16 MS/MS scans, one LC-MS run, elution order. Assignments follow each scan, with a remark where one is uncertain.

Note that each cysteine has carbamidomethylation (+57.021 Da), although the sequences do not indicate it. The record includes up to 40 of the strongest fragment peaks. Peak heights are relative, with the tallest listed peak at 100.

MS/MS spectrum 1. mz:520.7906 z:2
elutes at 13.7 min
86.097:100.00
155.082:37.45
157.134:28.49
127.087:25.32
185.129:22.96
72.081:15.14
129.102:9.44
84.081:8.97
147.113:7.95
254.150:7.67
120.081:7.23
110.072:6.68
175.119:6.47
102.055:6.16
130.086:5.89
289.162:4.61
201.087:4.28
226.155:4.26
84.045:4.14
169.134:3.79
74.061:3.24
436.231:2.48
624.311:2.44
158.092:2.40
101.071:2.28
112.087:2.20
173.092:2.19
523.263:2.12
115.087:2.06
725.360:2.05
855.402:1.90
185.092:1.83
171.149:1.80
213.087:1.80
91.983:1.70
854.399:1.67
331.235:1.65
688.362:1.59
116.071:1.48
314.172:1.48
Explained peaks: y1+ +K at 147.113; y3+ +AL at 331.235; y6+ +DNQ at 688.362; b2+ +GP at 155.082; b3+ +V at 254.150; y1-H2O+ at 129.102; y1-NH3+ at 130.086; a2+ at 127.087; a3+ at 226.155; V immonium at 72.081; Q-NH3 immonium at 84.045; K-NH3 immonium at 84.081; L/I immonium at 86.097; Q immonium at 101.071
Best match: GPVVDNQALK (prob. 99%)
Modifications: none
Precursor mass error: +0.4 ppm
Matched intensity: 65%
Backbone bonds with an ion: 5 of 9
Protein match: Erythronate-4-phosphate dehydrogenase (pdxB, A0AAW4BA63)
Order not fixed by the main ion series: G1-P2, D5-Q7, A8-L9
Probable second peptide in the scan: IAETTSFGGR (2+), giving y1+ at 175.119; b2+ at 185.129; y3+ at 289.162; b3+ at 314.172; y4+ at 436.231; y5+ at 523.263; y6+ at 624.311; y7+ at 725.360; y8+ at 854.399

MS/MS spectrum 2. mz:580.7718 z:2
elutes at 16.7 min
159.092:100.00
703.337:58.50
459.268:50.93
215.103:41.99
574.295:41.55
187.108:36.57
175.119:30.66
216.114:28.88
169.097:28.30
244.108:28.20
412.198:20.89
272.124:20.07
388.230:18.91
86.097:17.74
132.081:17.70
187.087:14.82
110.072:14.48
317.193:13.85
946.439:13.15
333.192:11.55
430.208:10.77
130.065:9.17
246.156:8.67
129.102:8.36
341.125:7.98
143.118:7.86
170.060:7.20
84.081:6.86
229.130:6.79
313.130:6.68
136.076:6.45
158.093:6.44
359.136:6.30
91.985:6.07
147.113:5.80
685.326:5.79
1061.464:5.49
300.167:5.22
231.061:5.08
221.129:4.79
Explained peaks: y1+ +R at 175.119; y2+ +A at 246.156; y3+ +A at 317.193; y4+ +A at 388.230; y5+ +A at 459.268; y6+ +D at 574.295; y7+ +E at 703.337; y9+ +GW at 946.439; y10+ +D at 1061.464; b2+ +VD at 215.103; b3+ +G at 272.124; y1-NH3+ at 158.093; y2-NH3+ at 229.130; y3-NH3+ at 300.167; y7-H2O+ at 685.326; a2+ at 187.108; internal GW-CO at 216.114; internal GW at 244.108; internal DGW at 359.136; W immonium at 159.092
Best match: VDGWEDAAAAR (prob. 99%)
Modifications: none
Precursor mass error: +2.8 ppm
Matched intensity: 71%
Backbone bonds with an ion: 10 of 10
Protein match: Inorganic pyrophosphatase (ppa, A0A191W6H0)
Order not fixed by the main ion series: none

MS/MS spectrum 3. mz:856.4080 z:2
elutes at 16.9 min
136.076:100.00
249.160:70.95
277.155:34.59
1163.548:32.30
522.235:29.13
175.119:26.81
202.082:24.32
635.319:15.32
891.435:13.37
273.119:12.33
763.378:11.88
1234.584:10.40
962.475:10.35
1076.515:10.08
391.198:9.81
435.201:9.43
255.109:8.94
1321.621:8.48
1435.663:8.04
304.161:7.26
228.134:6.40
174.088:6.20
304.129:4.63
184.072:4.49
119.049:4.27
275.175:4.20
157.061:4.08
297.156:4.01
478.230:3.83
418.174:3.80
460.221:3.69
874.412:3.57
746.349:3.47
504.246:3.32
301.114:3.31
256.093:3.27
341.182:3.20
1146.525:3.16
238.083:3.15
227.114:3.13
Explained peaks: y1+ +R at 175.119; y2+ +E at 304.161; y3+ +M at 435.201; y4+ +S at 522.235; y5+ +L at 635.319; y6+ +Q at 763.378; y7+ +Q at 891.435; y8+ +A at 962.475; y9+ +N at 1076.515; y10+ +S at 1163.548; y11+ +A at 1234.584; y12+ +S at 1321.621; y13+ +N at 1435.663; b2+ +YL at 277.155; b3+ +N at 391.198; b4+ +S at 478.230; y3-NH3+ at 418.174; y6-NH3+ at 746.349; y7-NH3+ at 874.412; y10-NH3+ at 1146.525; b4-H2O+ at 460.221; a2+ at 249.160; internal NS-CO at 174.088; internal NS-H2O at 184.072; internal NS at 202.082; internal LN at 228.134; internal NSA-H2O at 255.109; internal NSA at 273.119; Y immonium at 136.076
Best match: YLNSASNAQQLSMER (prob. 99%)
Modifications: none
Precursor mass error: +1.1 ppm
Matched intensity: 92%
Backbone bonds with an ion: 13 of 14
Order not fixed by the main ion series: Y1-L2

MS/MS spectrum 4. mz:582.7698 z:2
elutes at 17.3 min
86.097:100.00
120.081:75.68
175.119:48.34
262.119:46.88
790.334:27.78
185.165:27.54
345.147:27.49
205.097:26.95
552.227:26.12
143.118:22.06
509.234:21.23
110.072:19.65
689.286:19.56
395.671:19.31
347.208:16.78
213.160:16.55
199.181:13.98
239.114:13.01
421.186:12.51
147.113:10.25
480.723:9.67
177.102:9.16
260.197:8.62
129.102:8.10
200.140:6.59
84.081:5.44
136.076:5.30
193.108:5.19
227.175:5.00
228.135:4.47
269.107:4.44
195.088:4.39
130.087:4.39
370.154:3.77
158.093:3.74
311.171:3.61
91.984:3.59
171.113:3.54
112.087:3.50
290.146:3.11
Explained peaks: y1+ +R at 175.119; y2+ +D at 290.146; y3+ +M at 421.186; y4+ +M at 552.227; y5+ +H at 689.286; y5++ at 345.147; y6+ +T at 790.334; y6++ at 395.671; y8++ +GI at 480.723; y9++ +G at 509.234; b2+ +FG at 205.097; b3+ +G at 262.119; y1-NH3+ at 158.093; a2+ at 177.102; internal GI-CO at 143.118; internal GI at 171.113; internal GGI at 228.135; internal TH at 239.114; internal HM at 269.107; internal THM at 370.154; L/I immonium at 86.097; H immonium at 110.072; R-NH3 immonium at 112.087; F immonium at 120.081
Best match: FGGITHMMDR (prob. 99%)
Modifications: none
Precursor mass error: +3.0 ppm
Matched intensity: 79%
Backbone bonds with an ion: 9 of 9
Protein match: Ketol-acid reductoisomerase (NADP(+)) (ilvC, A0ABR9Z3U1)
Order not fixed by the main ion series: none

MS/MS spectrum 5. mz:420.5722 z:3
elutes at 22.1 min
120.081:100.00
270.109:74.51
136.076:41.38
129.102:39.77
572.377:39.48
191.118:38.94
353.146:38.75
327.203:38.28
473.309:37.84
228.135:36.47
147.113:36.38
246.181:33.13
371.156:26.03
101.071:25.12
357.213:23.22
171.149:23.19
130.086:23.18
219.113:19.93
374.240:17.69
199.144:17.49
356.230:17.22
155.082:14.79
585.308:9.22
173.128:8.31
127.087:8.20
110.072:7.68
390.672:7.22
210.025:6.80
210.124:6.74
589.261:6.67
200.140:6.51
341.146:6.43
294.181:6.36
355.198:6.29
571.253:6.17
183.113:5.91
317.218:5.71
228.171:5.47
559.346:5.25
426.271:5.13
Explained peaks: y1+ +K at 147.113; y2+ +V at 246.181; y3+ +Q at 374.240; y4+ +V at 473.309; y5+ +V at 572.377; b2+ +FA at 219.113; b6+ at 589.261; y1-H2O+ at 129.102; y1-NH3+ at 130.086; y2-H2O+ at 228.171; y3-H2O+ at 356.230; y3-NH3+ at 357.213; b6-H2O+ at 571.253; a2+ at 191.118; internal PG-CO at 127.087; internal PG at 155.082; internal VV-CO at 171.149; internal VV at 199.144; internal VQ-CO at 200.140; internal VQ at 228.135; internal PGD at 270.109; internal VVQ at 327.203; internal APGD at 341.146; internal PGDT at 371.156; internal VVVQ at 426.271; Q immonium at 101.071; F immonium at 120.081
Best match: FAPGDTVVVQVK (prob. 99%)
Modifications: none
Precursor mass error: +2.1 ppm
Matched intensity: 82%
Backbone bonds with an ion: 7 of 11
Protein match: Large ribosomal subunit protein bL19 (rplS, A0A191W1J1)
Order not fixed by the main ion series: F1-A2, P3-T6
Probable second peptide in the scan: KPEMVIELAVK (3+), giving y3+ at 317.218; b3+ at 355.198; y5+ at 559.346; b5+ at 585.308

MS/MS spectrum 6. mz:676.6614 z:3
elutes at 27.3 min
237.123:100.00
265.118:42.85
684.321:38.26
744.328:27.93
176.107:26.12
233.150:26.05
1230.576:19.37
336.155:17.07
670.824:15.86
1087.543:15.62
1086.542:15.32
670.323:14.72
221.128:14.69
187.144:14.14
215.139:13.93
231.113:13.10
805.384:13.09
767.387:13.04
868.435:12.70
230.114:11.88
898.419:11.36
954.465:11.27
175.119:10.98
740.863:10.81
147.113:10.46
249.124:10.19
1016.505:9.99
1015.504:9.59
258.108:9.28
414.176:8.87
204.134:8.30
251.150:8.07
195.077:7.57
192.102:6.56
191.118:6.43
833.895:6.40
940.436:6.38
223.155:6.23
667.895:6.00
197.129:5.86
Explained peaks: y2+ +TI at 233.150; b2+ +TQ at 230.114; b6+ at 744.328; b8+ +PI at 954.465; b10+ +FE at 1230.576; b11++ +H at 684.321; b12++ +I at 740.863; b13++ +E at 805.384; b14++ +G at 833.895; b15++ +E at 898.419; y2-H2O+ at 215.139; internal FEH at 414.176
Best match: TQENRDPIFEHIEGETI (prob. 99%)
Modifications: none
Precursor mass error: +1.4 ppm
Matched intensity: 31%
Backbone bonds with an ion: 9 of 16
Protein match: Acetolactate synthase AlsS (alsS, A0AAW4AYN4)
Order not fixed by the main ion series: T1-Q2, E3-D6, P7-I8, F9-E10, T16-I17
Probable second peptide in the scan: TYAFTGQIYMR (2+), giving y1+ at 175.119; b2+ at 265.118; b3+ at 336.155; y6+ at 767.387; y7+ at 868.435; y8+ at 1015.504; y9+ at 1086.542

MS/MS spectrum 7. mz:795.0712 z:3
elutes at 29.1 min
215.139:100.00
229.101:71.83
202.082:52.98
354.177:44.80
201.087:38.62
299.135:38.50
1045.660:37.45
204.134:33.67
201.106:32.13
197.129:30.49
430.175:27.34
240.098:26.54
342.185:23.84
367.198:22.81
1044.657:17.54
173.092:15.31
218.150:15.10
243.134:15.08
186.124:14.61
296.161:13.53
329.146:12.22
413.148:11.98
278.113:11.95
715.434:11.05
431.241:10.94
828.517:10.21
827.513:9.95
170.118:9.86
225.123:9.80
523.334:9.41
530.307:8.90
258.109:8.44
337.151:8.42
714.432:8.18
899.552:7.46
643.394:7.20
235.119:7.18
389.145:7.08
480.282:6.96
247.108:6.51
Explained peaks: y2+ +GK at 204.134; y3+ +Y at 367.198; y4+ +L at 480.282; b2+ +EI at 243.134; y2-H2O+ at 186.124; b2-H2O+ at 225.123; b3-H2O+ at 296.161; a2+ at 215.139; internal AEQ at 329.146
Best match: EIAEQYNVQLTNHSLYLYGK (prob. 60%)

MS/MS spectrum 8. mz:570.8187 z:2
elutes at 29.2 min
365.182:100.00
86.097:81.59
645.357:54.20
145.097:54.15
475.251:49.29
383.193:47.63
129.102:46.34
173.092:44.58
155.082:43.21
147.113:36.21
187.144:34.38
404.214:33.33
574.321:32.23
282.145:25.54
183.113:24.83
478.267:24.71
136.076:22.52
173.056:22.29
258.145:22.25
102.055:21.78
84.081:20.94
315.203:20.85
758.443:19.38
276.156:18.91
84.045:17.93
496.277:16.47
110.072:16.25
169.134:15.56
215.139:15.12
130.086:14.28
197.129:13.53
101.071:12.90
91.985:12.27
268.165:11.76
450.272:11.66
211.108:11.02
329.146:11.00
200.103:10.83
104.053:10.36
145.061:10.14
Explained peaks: y1+ +K at 147.113; y2+ +E at 276.156; y4+ +GA at 404.214; y5+ +A at 475.251; y6+ +V at 574.321; y7+ +A at 645.357; y8+ +L at 758.443; b2+ +[-17.0265]-QV at 211.108; b3+ +A at 282.145; b4+ +T at 383.193; b5+ +L at 496.277; y1-H2O+ at 129.102; y1-NH3+ at 130.086; y2-H2O+ at 258.145; b4-H2O+ at 365.182; b5-H2O+ at 478.267; a1+ at 84.045; a2+ at 183.113; internal AT-CO at 145.097; internal AT-H2O at 155.082; internal AT at 173.092; internal TL-CO at 187.144; internal TL-H2O at 197.129; internal AGA at 200.103; internal TL at 215.139; internal AGAE at 329.146; K-NH3 immonium at 84.081; L/I immonium at 86.097; Q immonium at 101.071; E immonium at 102.055
Best match: [-17.0265]-QVATLAVAGAEK (prob. 99%)
Modifications: cyclisation to pyroglutamate on the N-terminus
Precursor mass error: +3.7 ppm
Matched intensity: 86%
Backbone bonds with an ion: 9 of 11
Protein match: ATP synthase subunit b (atpF, A0A191W7F2)
Order not fixed by the main ion series: Q1-V2, G9-A10

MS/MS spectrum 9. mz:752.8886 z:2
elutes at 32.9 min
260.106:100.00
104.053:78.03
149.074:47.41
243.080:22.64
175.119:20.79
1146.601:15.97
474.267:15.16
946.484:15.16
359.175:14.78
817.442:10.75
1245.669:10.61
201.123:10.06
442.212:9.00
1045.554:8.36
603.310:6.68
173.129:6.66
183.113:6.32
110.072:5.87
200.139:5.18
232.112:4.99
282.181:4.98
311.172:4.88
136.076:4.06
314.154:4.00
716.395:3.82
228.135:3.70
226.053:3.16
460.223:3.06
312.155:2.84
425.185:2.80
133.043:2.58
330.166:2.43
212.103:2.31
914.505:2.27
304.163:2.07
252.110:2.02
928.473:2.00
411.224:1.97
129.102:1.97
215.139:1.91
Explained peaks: y1+ +R at 175.119; y2+ +E at 304.163; y4+ +GL at 474.267; y5+ +E at 603.310; y6+ +L at 716.395; y7+ +T at 817.442; y8+ +E at 946.484; y9+ +V at 1045.554; y10+ +T at 1146.601; y11+ +V at 1245.669; b2+ +MQ at 260.106; b3+ +V at 359.175; b4+ +T at 460.223; y8-H2O+ at 928.473; b2-NH3+ at 243.080; b4-H2O+ at 442.212; a2+ at 232.112; internal VT-CO at 173.129; internal VT-H2O at 183.113; internal QV-CO at 200.139; internal VT at 201.123; internal TL at 215.139; internal QV at 228.135; internal TVE-H2O at 312.155; internal TVE at 330.166; M immonium at 104.053
Best match: MQVTVETLEGLER (prob. 99%)
Modifications: none
Precursor mass error: +1.6 ppm
Matched intensity: 81%
Backbone bonds with an ion: 10 of 12
Protein match: Trigger factor (tig, A0A191W2Z4)
Order not fixed by the main ion series: M1-Q2, G10-L11

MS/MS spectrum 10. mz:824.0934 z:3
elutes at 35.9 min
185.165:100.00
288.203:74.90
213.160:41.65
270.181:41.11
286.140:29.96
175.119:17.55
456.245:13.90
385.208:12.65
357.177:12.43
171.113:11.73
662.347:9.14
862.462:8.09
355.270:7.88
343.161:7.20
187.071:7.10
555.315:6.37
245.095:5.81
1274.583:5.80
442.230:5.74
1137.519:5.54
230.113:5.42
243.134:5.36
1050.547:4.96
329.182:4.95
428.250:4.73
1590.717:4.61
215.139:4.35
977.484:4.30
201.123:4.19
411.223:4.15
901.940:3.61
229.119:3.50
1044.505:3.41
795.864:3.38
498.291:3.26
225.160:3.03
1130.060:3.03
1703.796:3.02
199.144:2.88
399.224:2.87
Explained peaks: y1+ +R at 175.119; y2+ +L at 288.203; y6+ at 662.347; y8+ +SI at 862.462; y9+ +D at 977.484; y10+ +C at 1137.519; y11+ +H at 1274.583; y14+ +STQ at 1590.717; y14++ at 795.864; y15+ +L at 1703.796; y16++ +V at 901.940; y19++ +DAV at 1044.505; b2+ +IV at 213.160; b3+ +G at 270.181; b5+ +ID at 498.291; a2+ at 185.165; internal GI at 171.113; internal DA at 187.071; internal VV at 199.144; internal LS at 201.123; internal ID at 229.119; internal TQ at 230.113; internal GID at 286.140; internal GIDA at 357.177; internal VGID at 385.208; internal IDAV at 399.224
Best match: IVGIDAVVLSTQHCDSISTADLR (prob. 99%)
Modifications: only the fixed ones
Precursor mass error: +2.0 ppm
Matched intensity: 84%
Backbone bonds with an ion: 14 of 22
Protein match: S-adenosylmethionine synthase (metK, A0A1Y0P3S4)
Order not fixed by the main ion series: I1-V2, A6-V7, S10-Q12, S16-I17, S18-D21

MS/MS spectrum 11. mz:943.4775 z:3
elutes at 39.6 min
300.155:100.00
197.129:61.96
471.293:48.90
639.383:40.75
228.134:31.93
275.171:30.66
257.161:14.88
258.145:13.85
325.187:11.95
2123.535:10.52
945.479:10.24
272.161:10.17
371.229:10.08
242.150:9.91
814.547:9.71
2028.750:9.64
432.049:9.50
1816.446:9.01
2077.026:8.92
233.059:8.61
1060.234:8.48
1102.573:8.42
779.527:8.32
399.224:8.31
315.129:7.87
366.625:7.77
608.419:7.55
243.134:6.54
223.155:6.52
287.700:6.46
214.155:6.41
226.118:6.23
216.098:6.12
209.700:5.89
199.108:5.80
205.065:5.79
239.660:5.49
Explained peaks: y2+ +QK at 275.171; y4+ +PV at 471.293; y6+ +PA at 639.383; b3+ +GEL at 300.155; b4+ +V at 399.224; y2-H2O+ at 257.161; y2-NH3+ at 258.145; a3+ at 272.161; a4+ at 371.229; internal PV at 197.129; internal QL-CO at 214.155; internal SQ at 216.098; internal VQ at 228.134; internal QL at 242.150; internal EL at 243.134; internal PVQ at 325.187
Best match: GELVQLDDAYQHILSSQEYPAPVQK (prob. 60%)

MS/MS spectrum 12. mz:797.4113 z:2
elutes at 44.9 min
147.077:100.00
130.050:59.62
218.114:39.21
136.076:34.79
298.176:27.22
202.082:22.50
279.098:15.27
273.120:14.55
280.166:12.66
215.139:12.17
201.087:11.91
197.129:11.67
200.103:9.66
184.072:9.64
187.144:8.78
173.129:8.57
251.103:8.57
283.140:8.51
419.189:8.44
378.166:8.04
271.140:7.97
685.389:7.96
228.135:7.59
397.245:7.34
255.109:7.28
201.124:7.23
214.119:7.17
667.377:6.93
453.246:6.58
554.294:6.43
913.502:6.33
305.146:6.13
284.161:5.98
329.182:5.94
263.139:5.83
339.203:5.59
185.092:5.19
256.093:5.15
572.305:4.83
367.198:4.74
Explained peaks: y1+ +Q at 147.077; y2+ +A at 218.114; y3+ +S at 305.146; y4+ +N at 419.189; b2+ +IT at 215.139; b7+ at 685.389; b9+ +ID at 913.502; y1-NH3+ at 130.050; y2-H2O+ at 200.103; y2-NH3+ at 201.087; b2-H2O+ at 197.129; b3-H2O+ at 298.176; b4-H2O+ at 397.245; b7-H2O+ at 667.377; a2+ at 187.144; internal TV-CO at 173.129; internal NS-H2O at 184.072; internal TV at 201.124; internal NS at 202.082; internal VN at 214.119; internal VQ at 228.135; internal DY-CO at 251.103; internal NSA-H2O at 255.109; internal YV at 263.139; internal QAA at 271.140; internal NSA at 273.120; internal DY at 279.098; internal TVQ at 329.182; internal DYV at 378.166; Y immonium at 136.076
Best match: ITTVQAAIDYVNSAQ (prob. 99%)
Modifications: none
Precursor mass error: +2.2 ppm
Matched intensity: 88%
Backbone bonds with an ion: 7 of 14
Protein match: Acyl carrier protein (acpV, Q4VK22)
Order not fixed by the main ion series: I1-T2, T3-A7, I8-D9, Y10-V11

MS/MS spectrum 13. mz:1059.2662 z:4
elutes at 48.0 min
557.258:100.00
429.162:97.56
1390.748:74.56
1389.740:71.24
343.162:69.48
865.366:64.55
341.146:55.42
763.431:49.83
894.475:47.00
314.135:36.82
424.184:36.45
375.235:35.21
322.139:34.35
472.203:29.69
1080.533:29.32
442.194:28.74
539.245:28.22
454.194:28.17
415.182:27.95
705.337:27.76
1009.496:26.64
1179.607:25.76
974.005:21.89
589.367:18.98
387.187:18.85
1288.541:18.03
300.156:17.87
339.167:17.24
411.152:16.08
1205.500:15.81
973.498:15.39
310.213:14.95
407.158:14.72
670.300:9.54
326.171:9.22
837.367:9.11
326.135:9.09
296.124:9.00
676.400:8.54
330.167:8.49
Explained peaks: y3+ +LSR at 375.235; y5+ +TI at 589.367; y6+ +S at 676.400; y7+ +S at 763.431; y8+ +M at 894.475; y9+ +D at 1009.496; y10+ +A at 1080.533; y11+ +V at 1179.607; y13+ +PI at 1389.740; y18++ at 973.498; b3+ +SAY at 322.139; b6+ +VHF at 705.337; b7+ +C at 865.366; b10+ +PNE at 1205.500; b7-H2O++ at 424.184; b11-H2O+ at 1288.541; a7+ at 837.367; internal PDT-H2O at 296.124; internal GIE at 300.156; internal PIV at 310.213; internal PDT at 314.135; internal DLP at 326.171; internal TID at 330.167; internal PNE at 341.146; internal IND at 343.162; internal TIDG at 387.187; internal MSST at 407.158; internal DGIE at 415.182; internal PDTD at 429.162; internal PNET at 442.194; internal EIND at 472.203; internal PDTDK at 557.258; internal PNETID at 670.300; y18++ isotope at 974.005; y13+ isotope at 1390.748
Best match: SAYVHFCPNETIDGIEINDLPDTDKPIVADMSSTILSR (prob. 90%)
Modifications: only the fixed ones
Precursor mass error: +2.6 ppm
Matched intensity: 92%
Backbone bonds with an ion: 14 of 37
Protein match: Phosphoserine aminotransferase (serC, A0AAW4AWH7)
Order not fixed by the main ion series: S1-Y3, V4-F6, P8-E10, T11-L20, P21-K25, P26-I27, T34-I35, L36-R38

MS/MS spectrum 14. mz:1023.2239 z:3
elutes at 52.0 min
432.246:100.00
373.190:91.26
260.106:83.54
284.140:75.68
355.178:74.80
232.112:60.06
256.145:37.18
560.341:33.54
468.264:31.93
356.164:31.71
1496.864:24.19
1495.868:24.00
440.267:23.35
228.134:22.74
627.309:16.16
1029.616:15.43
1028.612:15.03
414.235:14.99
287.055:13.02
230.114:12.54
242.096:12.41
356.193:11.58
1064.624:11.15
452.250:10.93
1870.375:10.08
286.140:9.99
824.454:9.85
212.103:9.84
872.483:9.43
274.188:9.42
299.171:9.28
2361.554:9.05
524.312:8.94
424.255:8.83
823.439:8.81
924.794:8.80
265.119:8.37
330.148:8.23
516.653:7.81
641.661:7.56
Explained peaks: y4+ at 432.246; y5+ +K at 560.341; y10+ at 1028.612; y14+ at 1495.868; b2+ +QM at 260.106; b3+ +L at 373.190; y4-H2O+ at 414.235; b2-H2O+ at 242.096; b3-H2O+ at 355.178; b3-NH3+ at 356.164; b4-H2O+ at 468.264; a2+ at 232.112; internal QT-H2O at 212.103; internal NL at 228.134; internal QT at 230.114; internal PW-CO at 256.145; internal PW at 284.140; internal PST at 286.140; internal ANL at 299.171; internal IGAN at 356.193; y10+ isotope at 1029.616; y14+ isotope at 1496.864
Best match: QMLISNGQQTMGVALPWAIGANLLKPSTK (prob. 60%)

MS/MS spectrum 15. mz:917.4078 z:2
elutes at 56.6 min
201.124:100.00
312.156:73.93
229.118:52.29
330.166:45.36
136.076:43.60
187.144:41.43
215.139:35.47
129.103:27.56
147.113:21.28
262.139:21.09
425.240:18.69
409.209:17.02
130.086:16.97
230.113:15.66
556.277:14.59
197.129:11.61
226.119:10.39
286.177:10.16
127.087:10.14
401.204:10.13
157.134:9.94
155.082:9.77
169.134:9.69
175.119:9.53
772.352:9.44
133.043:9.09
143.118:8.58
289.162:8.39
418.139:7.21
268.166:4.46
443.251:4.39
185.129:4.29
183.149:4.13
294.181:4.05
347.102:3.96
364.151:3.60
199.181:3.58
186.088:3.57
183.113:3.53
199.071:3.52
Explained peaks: y1+ +K at 147.113; y2+ +D at 262.139; y3+ +F at 409.209; y4+ +F at 556.277; y6+ +SE at 772.352; b2+ +DI at 229.118; b3+ +T at 330.166; b4+ +L at 443.251; y1-H2O+ at 129.103; y1-NH3+ at 130.086; b3-H2O+ at 312.156; b4-H2O+ at 425.240; a2+ at 201.124; internal LA-CO at 157.134; internal LA at 185.129; internal IT-CO at 187.144; internal IT-H2O at 197.129; internal IT at 215.139; internal AAS at 230.113; internal TLA-H2O at 268.166; internal TLA at 286.177; internal DCA at 347.102; internal SEF at 364.151; internal DCAA at 418.139; C(cam) immonium at 133.043
Best match: DITLAMDCAASEFFDK (prob. 99%)
Modifications: only the fixed ones
Precursor mass error: +2.7 ppm
Matched intensity: 80%
Backbone bonds with an ion: 8 of 15
Protein match: Enolase (eno, A0A191W6B1)
Order not fixed by the main ion series: D1-I2, A5-A10, S11-E12

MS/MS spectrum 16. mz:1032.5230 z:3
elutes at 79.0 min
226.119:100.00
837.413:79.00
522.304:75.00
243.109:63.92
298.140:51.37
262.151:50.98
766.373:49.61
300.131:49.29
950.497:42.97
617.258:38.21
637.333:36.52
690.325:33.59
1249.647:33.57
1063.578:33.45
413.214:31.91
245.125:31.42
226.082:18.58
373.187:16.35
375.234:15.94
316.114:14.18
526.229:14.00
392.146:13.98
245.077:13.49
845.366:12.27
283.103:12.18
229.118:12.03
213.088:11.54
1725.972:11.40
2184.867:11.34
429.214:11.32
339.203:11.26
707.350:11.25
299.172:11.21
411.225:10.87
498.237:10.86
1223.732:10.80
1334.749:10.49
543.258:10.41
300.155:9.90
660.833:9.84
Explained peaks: y2+ +SR at 262.151; y3+ +I at 375.234; y4+ +F at 522.304; y5+ +D at 637.333; y6+ +E at 766.373; y7+ +A at 837.413; y8+ +L at 950.497; y9+ +L at 1063.578; y11+ +DA at 1249.647; b2+ +NQ at 243.109; b3+ +G at 300.131; b4+ +L at 413.214; b6+ +FF at 707.350; y2-NH3+ at 245.125; b2-NH3+ at 226.082; b3-NH3+ at 283.103; b5-NH3+ at 543.258; b6-NH3+ at 690.325; internal PQ at 226.119; internal DI at 229.118; internal ED at 245.077; internal PAE at 298.140; internal QGL at 299.172; internal IDA at 300.155; internal AED at 316.114; internal LPQ at 339.203; internal PQF at 373.187; internal FED at 392.146; internal PAEL at 411.225; internal PQFED at 617.258
Best match: NQGLFFPAELPQFEDIDALLAEDFISR (prob. 99%)
Modifications: none
Precursor mass error: +5.9 ppm
Matched intensity: 90%
Backbone bonds with an ion: 13 of 26
Order not fixed by the main ion series: N1-Q2, P7-I16, D17-A18, S26-R27

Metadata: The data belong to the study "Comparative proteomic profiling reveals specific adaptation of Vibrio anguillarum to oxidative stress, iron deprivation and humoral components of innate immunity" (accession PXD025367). The sample originates from Vibrio anguillarum. The study examines how the fish pathogen Vibrio anguillarum adapts its proteome to conditions mimicking vibriosis: growth phase, oxidative stress, iron limitation and exposure to salmon serum (complement). Cell pellets and secretomes were profiled by label-free proteomics. Proteolysis: trypsin. MS2 spectra: HCD, acquired on Q Exactive.